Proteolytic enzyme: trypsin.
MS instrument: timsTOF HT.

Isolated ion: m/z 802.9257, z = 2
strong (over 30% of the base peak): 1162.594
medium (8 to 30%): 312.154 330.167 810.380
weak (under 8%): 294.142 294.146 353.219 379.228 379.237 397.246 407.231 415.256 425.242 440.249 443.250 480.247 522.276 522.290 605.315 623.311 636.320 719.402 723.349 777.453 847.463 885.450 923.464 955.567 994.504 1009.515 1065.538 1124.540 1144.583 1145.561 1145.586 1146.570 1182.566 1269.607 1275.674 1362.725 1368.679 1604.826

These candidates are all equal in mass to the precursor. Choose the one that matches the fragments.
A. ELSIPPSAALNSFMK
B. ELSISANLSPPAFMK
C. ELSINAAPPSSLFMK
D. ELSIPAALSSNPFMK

The answer is D. The number of matched b and y ions is 6 for A, 5 for B, 5 for C and 12 for D.

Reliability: secure, 99%
Peak identities: y11 at 1162.594, b3-H2O at 312.154, b3 at 330.167, y7 at 810.380, y8 at 923.464, b4-H2O at 425.242, y9 at 994.504, y12 at 1275.674, y10 at 1065.538, y6 at 723.349, y4 at 522.276, a4 at 415.256, b4 at 443.250, int IPAA at 353.219, precursor at 1604.826, b5-H2O at 522.290, y5 at 636.320, y11-NH3 isotope at 1146.570, y11-NH3 at 1145.561, y13 at 1362.725, int PAALS at 440.249, y11-H2O isotope at 1145.586, b8-H2O at 777.453, y11-H2O at 1144.583